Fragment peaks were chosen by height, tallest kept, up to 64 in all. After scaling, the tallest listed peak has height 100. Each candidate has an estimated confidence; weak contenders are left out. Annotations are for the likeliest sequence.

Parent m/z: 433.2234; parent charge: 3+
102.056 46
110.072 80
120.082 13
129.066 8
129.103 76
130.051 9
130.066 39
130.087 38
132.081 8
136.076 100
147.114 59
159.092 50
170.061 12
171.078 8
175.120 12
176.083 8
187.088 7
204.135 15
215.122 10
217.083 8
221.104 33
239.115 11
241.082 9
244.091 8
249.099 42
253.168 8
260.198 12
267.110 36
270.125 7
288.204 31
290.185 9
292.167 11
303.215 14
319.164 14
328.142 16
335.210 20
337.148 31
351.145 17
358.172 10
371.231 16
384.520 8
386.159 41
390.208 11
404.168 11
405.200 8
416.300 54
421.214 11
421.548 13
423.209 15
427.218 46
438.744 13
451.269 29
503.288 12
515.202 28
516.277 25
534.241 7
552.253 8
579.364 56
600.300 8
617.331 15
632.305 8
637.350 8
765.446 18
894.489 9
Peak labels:
102.056  a1
110.072  immonium H
129.103  y1-H2O
130.087  y1-NH3
136.076  immonium Y
147.114  y1
159.092  immonium W
239.115  a2
249.099  b2-H2O
267.110  b2
290.185  y4++
303.215  y2
351.145  b5-H2O++
386.159  b3-H2O
390.208  y8+++
404.168  b3
416.300  y3
427.218  prec-H2O+++
438.744  y6-H2O++
515.202  b4-H2O
516.277  y7++
579.364  y4
765.446  y5
894.489  y6
Proposed peptides:
#1 EHHEWYLRK | 0.99
Modifications: none | Formula: C60H84N18O15 | Precursor mass error: +9.2 ppm | Intensity explained: 62% | Bonds covered: 8 of 8 | Observed mass: 1296.648 Da | Stretches of unproven order: none

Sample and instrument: Taxonomy: Homo sapiens. Experimental condition: method: Q Exactive, LC-MS/MS. Cleavage enzyme: trypsin. Fragmented by HCD.